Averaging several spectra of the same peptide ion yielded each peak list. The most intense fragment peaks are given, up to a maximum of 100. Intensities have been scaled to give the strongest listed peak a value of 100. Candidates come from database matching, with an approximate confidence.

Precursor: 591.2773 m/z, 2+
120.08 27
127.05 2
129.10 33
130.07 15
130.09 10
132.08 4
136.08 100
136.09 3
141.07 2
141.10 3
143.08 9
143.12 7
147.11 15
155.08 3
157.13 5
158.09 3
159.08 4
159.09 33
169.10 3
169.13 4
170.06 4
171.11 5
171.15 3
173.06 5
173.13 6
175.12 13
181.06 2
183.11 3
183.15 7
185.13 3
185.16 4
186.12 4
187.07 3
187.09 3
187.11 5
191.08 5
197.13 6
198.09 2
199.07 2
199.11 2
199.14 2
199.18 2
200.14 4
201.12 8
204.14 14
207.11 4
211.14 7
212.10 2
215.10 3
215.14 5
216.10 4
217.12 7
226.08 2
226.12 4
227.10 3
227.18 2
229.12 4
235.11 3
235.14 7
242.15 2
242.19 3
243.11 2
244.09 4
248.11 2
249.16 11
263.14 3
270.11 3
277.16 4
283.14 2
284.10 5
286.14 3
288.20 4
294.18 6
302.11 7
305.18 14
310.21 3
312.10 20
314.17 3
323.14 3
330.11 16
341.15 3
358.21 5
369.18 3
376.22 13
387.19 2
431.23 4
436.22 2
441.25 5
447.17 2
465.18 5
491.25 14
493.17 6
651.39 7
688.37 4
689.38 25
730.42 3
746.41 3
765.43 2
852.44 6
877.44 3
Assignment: (+27.99)-DWYVVDATGK, 0.99
Modified residues: formylation on the N-terminus | Chemical formula: C54H76N12O18 | Calculated mass: 1180.5401 Da | Intensity explained: 55% | Bonds covered: 7 of 9 | Protein's organism: Escherichia coli
Matched peaks: 147.11 y1, 204.14 y2, 305.18 y3, 376.22 y4, 491.25 y5, 689.38 y7, 852.44 y8, 330.11 b2, 493.17 b3, 129.10 y1-H2O, 130.09 y1-NH3, 186.12 y2-H2O, 187.11 y2-NH3, 358.21 y4-H2O, 312.10 b2-H2O, 302.11 a2, 465.18 a3, 141.07 int(TG-H2O), 159.08 int(TG), 171.15 int(VV-CO), 187.07 int(DA), 199.14 int(VV), 215.10 int(VD), 235.14 int(YV-CO), 263.14 int(YV), 286.14 int(VDA), 314.17 int(VVD), 387.19 int(VDAT), 136.08 Y immonium, 159.09 W immonium

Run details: Sample origin: Escherichia coli. The technique used to fragment the peptides was HCD.